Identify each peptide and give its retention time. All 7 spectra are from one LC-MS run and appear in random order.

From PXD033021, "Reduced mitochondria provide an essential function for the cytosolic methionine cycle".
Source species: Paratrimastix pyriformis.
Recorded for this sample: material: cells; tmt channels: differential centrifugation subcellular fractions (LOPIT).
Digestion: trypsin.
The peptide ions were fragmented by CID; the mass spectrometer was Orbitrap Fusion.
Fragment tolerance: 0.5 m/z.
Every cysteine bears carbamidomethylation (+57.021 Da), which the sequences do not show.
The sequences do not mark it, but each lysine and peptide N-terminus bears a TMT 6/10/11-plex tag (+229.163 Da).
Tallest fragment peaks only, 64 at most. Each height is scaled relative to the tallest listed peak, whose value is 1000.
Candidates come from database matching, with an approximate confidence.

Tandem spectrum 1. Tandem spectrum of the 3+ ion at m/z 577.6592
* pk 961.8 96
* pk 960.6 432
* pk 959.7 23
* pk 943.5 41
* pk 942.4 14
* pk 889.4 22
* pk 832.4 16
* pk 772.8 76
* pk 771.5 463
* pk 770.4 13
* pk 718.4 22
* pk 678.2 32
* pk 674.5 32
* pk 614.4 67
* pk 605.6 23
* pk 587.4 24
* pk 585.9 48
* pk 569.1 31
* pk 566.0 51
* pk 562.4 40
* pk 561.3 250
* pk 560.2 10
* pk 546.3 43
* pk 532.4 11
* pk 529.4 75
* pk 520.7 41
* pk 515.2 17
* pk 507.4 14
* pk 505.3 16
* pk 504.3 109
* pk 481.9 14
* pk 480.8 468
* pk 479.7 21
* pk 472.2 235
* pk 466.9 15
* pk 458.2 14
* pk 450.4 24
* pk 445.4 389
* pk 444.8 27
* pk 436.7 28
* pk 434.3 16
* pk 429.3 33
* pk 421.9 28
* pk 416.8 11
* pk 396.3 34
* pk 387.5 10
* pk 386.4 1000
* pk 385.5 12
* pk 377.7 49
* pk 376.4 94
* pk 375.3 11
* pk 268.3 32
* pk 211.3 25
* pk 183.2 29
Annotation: y_1 at 376.4; y_2 at 504.3; y_3 at 561.3; y_4 at 674.5; y_5 at 771.5; y_5++ at 386.4; y_6++ at 421.9; y_7++ at 450.4; b_2 at 429.3; b_4 at 587.4; b_5 at 718.4; b_6 at 832.4; b_7 at 889.4; b_7++ at 445.4; b_8 at 960.6; b_8++ at 480.8; b_9++ at 529.4; b_10++ at 585.9; b_11++ at 614.4; b_8-NH3 at 943.5; b_8-H2O++ or b_8-NH3++ at 472.2; y_2 iso1 at 505.3; y_3 iso1 at 562.4
Possible peptides:
  AQSAMNGAPLGQK [99%]
RT (min): 73.9

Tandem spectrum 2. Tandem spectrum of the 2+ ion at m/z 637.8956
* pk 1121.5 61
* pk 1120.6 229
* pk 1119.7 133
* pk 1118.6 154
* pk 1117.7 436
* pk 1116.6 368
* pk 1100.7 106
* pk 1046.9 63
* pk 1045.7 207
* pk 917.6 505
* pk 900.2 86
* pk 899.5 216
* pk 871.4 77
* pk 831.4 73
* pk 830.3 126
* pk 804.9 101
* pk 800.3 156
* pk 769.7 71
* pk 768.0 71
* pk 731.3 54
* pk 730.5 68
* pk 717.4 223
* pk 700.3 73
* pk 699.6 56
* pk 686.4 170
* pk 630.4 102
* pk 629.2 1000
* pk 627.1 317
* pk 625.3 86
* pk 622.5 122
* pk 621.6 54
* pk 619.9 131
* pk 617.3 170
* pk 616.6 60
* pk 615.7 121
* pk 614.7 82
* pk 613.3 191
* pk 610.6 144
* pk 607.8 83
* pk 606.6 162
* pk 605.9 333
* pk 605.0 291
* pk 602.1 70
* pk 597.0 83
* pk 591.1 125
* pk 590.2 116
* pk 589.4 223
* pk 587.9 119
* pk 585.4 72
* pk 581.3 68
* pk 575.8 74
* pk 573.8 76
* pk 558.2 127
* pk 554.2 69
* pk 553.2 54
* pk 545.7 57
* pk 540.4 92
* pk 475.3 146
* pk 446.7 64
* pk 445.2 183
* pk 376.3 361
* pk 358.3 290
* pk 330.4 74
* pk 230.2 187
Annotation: y_1 at 376.3; y_2 at 475.3; y_3 at 589.4; y_4 at 717.4; y_6 at 917.6; b_1 at 358.3; b_2 at 445.2; b_4 at 686.4; b_5 at 800.3; b_6 at 899.5; precursor-H2O++ at 629.2
Possible peptides:
  QSLQNVK [99%]
RT (min): 58.6

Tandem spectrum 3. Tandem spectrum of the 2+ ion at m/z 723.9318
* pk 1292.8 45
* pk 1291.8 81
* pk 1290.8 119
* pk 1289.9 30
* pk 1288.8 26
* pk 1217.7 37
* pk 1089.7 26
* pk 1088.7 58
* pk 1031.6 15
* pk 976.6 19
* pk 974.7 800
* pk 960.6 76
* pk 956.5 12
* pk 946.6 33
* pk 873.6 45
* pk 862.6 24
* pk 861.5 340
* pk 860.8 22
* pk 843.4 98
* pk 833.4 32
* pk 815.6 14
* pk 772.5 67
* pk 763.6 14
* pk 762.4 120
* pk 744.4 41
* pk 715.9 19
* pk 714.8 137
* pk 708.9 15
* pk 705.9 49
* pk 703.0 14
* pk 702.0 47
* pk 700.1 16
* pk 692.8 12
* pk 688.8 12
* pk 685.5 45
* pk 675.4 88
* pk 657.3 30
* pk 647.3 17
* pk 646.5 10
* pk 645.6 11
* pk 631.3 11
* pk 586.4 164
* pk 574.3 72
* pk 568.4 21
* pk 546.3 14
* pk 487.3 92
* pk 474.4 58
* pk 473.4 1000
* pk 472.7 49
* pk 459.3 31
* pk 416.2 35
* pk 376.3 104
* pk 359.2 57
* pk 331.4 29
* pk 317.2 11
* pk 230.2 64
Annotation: y_1 at 376.3; y_2 at 473.4; y_3 at 586.4; y_4 at 685.5; y_5 at 772.5; y_6 at 873.6; y_7 at 960.6; y_9 at 1088.7; b_2 at 416.2; b_3 at 487.3; b_4 at 574.3; b_5 at 675.4; b_6 at 762.4; b_7 at 861.5; b_8 at 974.7; y_3-H2O at 568.4; b_5-H2O at 657.3; b_6-H2O at 744.4; b_7-H2O at 843.4; b_8-H2O at 956.5; a_1 at 331.4; a_3 at 459.3; a_7 at 833.4; a_8 at 946.6; precursor-H2O++ at 714.8; y_2 iso1 at 474.4; b_6 iso1 at 763.6; b_7 iso1 at 862.6; y_9 iso1 at 1089.7
Possible peptides:
  EGASTSVIPK [99%]
RT (min): 74.2

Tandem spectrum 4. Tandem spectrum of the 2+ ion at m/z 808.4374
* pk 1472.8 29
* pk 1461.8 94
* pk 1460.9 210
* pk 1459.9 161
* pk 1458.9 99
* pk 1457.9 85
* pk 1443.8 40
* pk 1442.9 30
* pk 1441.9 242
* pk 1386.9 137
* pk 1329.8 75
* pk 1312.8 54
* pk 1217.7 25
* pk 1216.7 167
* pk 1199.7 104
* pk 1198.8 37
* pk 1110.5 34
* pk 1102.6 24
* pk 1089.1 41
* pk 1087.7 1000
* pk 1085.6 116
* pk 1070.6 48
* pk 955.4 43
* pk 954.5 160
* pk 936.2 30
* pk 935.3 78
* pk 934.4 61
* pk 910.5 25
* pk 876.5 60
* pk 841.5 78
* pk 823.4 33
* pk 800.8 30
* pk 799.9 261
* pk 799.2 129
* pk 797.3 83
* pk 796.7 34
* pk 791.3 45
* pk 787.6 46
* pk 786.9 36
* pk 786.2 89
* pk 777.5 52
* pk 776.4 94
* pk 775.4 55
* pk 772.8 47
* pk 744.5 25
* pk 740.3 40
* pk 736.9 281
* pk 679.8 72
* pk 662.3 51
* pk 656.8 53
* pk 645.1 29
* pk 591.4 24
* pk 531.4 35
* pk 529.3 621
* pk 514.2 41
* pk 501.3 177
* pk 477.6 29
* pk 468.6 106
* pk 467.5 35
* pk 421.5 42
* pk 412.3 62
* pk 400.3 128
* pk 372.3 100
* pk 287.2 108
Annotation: y_4 at 531.4; y_5 at 662.3; y_6 at 775.4; y_7 at 876.5; y_9 at 1087.7; y_10 at 1216.7; y_11 at 1329.8; b_1 at 287.2; b_2 at 400.3; b_3 at 529.3; b_5 at 740.3; b_6 at 841.5; b_7 at 954.5; b_8 at 1085.6; b_9 at 1199.7; b_10 at 1312.8; b_11 at 1441.9; y_4-NH3 at 514.2; y_9-NH3 at 1070.6; b_6-H2O at 823.4; a_2 at 372.3; a_3 at 501.3; precursor-H2O++ at 799.2; b_7 iso1 at 955.4; y_10 iso1 at 1217.7; b_11 iso1 at 1442.9
Possible peptides:
  GLEPNTLMNLER [99%]
RT (min): 108.2

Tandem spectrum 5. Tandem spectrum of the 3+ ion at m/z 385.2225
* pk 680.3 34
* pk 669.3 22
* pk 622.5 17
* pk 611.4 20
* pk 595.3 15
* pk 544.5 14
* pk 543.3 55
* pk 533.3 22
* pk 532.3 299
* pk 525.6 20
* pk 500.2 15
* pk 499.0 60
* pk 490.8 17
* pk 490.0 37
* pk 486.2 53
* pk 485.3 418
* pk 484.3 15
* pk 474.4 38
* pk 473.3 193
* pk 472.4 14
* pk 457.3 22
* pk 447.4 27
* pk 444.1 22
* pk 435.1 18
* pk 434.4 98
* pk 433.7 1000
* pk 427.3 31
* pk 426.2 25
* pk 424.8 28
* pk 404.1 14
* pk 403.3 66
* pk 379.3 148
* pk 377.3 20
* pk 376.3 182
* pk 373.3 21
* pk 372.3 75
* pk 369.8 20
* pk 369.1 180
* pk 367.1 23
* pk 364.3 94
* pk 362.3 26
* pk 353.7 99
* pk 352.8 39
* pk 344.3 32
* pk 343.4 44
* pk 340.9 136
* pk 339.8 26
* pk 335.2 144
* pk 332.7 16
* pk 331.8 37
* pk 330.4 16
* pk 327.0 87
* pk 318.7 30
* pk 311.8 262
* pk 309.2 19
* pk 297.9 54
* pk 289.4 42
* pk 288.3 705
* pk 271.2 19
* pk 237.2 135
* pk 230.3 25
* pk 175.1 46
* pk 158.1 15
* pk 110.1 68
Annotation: y_1 at 175.1; y_2 at 288.3; y_3 at 403.3; y_4 at 532.3; y_5 at 669.3; y_5++ at 335.2; y_7++ at 427.3; b_2 at 372.3; b_3 at 485.3; b_4++ at 311.8; b_5++ at 376.3; b_6++ at 433.7; a_3 at 457.3; precursor-H2O+++ at 379.3; immonium H at 110.1; b_2 iso1 at 373.3; y_3 iso1 at 404.1; b_3 iso1 at 486.2; y_4 iso1 at 533.3
Possible peptides:
  AALHEDLR [99%]
RT (min): 47.1

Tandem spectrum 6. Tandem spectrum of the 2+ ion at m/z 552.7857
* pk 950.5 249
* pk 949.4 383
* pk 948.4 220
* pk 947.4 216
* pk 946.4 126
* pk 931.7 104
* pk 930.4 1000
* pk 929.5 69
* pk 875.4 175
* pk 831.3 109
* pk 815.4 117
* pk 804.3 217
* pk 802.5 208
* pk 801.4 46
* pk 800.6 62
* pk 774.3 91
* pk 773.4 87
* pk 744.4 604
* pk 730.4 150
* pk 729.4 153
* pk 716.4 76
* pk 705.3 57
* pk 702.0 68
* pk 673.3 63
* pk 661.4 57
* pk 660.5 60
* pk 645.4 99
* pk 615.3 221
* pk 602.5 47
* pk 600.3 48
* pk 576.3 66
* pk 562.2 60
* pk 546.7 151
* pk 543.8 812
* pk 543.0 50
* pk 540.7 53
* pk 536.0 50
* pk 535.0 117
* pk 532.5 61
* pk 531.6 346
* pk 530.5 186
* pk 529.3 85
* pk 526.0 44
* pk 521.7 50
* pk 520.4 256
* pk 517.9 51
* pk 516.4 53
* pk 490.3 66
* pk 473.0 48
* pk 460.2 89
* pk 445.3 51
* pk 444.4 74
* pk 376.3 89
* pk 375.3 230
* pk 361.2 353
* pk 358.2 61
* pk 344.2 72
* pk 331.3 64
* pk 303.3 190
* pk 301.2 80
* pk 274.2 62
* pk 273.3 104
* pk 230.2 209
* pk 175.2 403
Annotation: y_1 at 175.2; y_3 at 361.2; y_4 at 490.3; y_7 at 804.3; b_1 at 301.2; b_2 at 358.2; b_4 at 615.3; b_5 at 744.4; b_6 at 815.4; b_7 at 930.4; y_3-NH3 at 344.2; y_6-H2O at 729.4; a_3 at 516.4; a_5 at 716.4; precursor-H2O++ at 543.8
Possible peptides:
  AGWAEADR [99%]
RT (min): 55.3

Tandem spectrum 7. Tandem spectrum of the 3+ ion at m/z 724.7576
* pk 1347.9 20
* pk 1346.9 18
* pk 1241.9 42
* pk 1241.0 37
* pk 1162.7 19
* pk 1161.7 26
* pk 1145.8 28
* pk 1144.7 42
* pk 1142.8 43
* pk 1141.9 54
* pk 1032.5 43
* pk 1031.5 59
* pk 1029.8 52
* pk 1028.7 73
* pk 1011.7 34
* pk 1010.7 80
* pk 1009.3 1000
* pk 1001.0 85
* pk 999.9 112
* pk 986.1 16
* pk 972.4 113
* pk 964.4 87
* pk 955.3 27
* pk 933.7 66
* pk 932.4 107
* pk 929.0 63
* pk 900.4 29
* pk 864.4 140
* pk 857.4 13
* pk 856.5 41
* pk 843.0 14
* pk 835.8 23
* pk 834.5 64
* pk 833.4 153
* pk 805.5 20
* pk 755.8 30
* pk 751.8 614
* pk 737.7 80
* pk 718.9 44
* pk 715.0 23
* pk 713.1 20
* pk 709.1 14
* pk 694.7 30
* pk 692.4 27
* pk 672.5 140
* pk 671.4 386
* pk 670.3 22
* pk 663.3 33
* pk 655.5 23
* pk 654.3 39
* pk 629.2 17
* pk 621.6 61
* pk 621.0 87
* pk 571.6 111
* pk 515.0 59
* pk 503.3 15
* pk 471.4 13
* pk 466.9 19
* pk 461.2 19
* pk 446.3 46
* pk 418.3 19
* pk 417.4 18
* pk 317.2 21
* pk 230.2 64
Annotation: y_4 at 461.2; y_6 at 671.4; y_7 at 1028.7; y_7++ at 515.0; y_8 at 1141.9; y_8++ at 571.6; y_9++ at 621.0; y_12++ at 755.8; y_13++ at 835.8; y_14++ at 864.4; b_1 at 317.2; b_2 at 446.3; b_3 at 503.3; b_4 at 663.3; b_6 at 833.4; b_7 at 932.4; b_8 at 1031.5; b_9 at 1144.7; b_10++ at 751.8; b_12++ at 856.5; b_14++ at 964.4; b_15++ at 999.9; y_6-NH3 at 654.3; y_7-H2O at 1010.7; y_6 iso1 at 672.5; b_6 iso1 at 834.5; y_7 iso1 at 1029.8; b_8 iso1 at 1032.5; y_8 iso1 at 1142.8; b_9 iso1 at 1145.8
Possible peptides:
  SEGCGLVVLKPLSQAR [99%]
RT (min): 99.0